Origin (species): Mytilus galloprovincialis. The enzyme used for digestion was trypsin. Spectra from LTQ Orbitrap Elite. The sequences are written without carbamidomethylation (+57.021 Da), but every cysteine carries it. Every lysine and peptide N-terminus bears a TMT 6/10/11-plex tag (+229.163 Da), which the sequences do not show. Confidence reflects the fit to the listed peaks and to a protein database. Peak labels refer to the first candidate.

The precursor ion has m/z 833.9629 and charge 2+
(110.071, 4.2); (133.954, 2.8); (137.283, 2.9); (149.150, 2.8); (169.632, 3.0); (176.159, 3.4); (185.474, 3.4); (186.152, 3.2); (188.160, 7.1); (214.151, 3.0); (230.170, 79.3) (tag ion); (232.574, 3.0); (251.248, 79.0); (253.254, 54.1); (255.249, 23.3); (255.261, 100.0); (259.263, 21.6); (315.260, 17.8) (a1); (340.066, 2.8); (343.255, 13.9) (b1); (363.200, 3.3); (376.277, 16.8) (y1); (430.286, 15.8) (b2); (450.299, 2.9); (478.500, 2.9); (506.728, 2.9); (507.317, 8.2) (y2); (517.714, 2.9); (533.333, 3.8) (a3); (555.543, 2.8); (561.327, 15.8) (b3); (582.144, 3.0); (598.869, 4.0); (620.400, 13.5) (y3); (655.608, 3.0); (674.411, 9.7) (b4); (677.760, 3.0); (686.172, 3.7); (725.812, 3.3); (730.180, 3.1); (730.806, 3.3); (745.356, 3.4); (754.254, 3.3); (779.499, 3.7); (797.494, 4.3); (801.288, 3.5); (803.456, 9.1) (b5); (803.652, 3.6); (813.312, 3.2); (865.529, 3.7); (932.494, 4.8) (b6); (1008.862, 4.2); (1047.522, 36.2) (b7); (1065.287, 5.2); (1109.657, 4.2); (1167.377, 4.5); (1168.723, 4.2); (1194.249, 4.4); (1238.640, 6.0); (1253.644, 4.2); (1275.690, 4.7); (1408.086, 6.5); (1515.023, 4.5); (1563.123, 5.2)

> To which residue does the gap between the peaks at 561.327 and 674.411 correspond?
The gap equals 113.084 and corresponds to leucine or isoleucine (L/I), which has a residue mass of 113.084.

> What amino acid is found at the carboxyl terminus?
K, lysine.

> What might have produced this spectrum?
ISMLEEDIMK (prob. 0.99)

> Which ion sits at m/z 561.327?
m/z 561.327 corresponds to b3, i.e. the first 3 residues (ISM), charge 1+.

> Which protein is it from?
Tropomyosin (P91958), residues 92 to 101; number of other genes with the same peptide: 1.